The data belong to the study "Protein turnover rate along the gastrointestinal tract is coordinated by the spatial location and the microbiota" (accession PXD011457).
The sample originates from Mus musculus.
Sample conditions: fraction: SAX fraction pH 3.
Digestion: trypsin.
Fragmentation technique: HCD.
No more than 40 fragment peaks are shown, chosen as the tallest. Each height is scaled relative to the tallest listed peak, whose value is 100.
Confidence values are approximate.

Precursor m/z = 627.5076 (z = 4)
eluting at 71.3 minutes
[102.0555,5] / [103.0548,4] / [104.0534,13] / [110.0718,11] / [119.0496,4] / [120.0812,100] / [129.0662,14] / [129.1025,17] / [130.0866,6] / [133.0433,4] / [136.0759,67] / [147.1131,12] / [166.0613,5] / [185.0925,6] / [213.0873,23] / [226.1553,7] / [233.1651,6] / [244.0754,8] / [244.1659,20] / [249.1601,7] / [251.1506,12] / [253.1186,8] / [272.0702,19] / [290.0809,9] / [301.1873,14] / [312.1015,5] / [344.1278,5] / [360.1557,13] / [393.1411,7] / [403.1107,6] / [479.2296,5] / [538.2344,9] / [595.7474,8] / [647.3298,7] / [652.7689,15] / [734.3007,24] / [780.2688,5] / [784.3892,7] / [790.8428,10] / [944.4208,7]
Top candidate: EC(cam)MPDFFLYNDMC(cam)HRSC(cam)PK
Confidence: very strong, 99%
Matched intensity: 83%
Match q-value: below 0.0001
Source protein: Proprotein convertase subtilisin/kexin type 5 (Pcsk5, Q04592)
Location: 1368-1386
Organism: Mus musculus
Precursor neutral mass: 2506.001 Da
Order not shown by the fragments: E1-C2, M3-F6, R15-C17
Fragment assignments: y1 147.11; y2 244.17; y5 647.33; y6 784.39; y7 944.42; y8 2+ 538.23; y9 2+ 595.75; y10 2+ 652.77; y11 2+ 734.30; y12 2+ 790.84; b2 290.08; b6 780.27; y1-H2O 129.10; y1-NH3 130.09; y2-H2O 226.16; b2-H2O 272.07; b3-H2O 403.11; a1 102.06; PD-CO internal 185.09; PD internal 213.09; MPD internal 344.13; PDF internal 360.16; YND internal 393.14; imm(M) 104.05; imm(H) 110.07; imm(F) 120.08; imm(C(cam)) 133.04; imm(Y) 136.08